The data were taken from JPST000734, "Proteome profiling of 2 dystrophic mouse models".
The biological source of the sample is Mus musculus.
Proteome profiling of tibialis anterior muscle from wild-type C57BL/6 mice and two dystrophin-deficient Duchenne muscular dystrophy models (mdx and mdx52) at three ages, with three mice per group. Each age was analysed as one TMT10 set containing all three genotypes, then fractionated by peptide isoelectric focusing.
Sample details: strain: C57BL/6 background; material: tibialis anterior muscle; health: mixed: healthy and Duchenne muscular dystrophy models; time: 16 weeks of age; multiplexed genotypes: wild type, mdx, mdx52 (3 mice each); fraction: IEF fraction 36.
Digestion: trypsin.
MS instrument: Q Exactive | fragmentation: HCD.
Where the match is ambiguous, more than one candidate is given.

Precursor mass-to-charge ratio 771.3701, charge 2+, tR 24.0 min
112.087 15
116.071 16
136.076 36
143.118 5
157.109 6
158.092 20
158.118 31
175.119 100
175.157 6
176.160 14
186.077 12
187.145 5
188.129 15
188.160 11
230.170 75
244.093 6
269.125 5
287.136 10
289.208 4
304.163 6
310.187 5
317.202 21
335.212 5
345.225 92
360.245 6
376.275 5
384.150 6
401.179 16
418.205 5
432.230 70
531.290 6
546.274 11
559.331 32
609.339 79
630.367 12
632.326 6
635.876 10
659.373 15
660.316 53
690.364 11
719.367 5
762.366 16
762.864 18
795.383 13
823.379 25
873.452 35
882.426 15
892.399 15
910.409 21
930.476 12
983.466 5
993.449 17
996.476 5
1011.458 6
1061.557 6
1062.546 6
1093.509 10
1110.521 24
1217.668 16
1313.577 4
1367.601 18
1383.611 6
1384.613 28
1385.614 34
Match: (tmt)-SDNNYSTLNER, probability 90%
PTMs: a TMT 6/10/11-plex tag on the N-terminus; Elemental formula: C60[13C]4H101N18[15N]O25; Monoisotopic mass: 1540.7321 Da; Matched intensity: 53%; Precursor neutral mass: 1540.726 Da; Order not shown by the fragments: none
Fragment matches: {"R-NH3 immonium": 112.087, "Y immonium": 136.076, "y(1)-H2O": 157.109, "y(1)-NH3": 158.092, "y(1)": 175.119, "whole tag": 230.170, "int NE": 244.093, "y(2)-NH3": 287.136, "a(1)": 289.208, "y(2)": 304.163, "b(1)": 317.202, "y(3)-NH3": 401.179, "y(3)": 418.205, "b(2)": 432.230, "y(4)": 531.290, "b(3)": 546.274, "b(4)": 660.316, "y(6)": 719.367, "parent-H2O++": 762.366, "parent-NH3++": 762.864, "a(5)": 795.383, "b(5)": 823.379, "y(7)": 882.426, "b(6)-H2O": 892.399, "b(6)": 910.409, "a(7)": 983.466, "b(7)-H2O": 993.449, "y(8)": 996.476, "b(7)": 1011.458, "y(9)": 1110.521}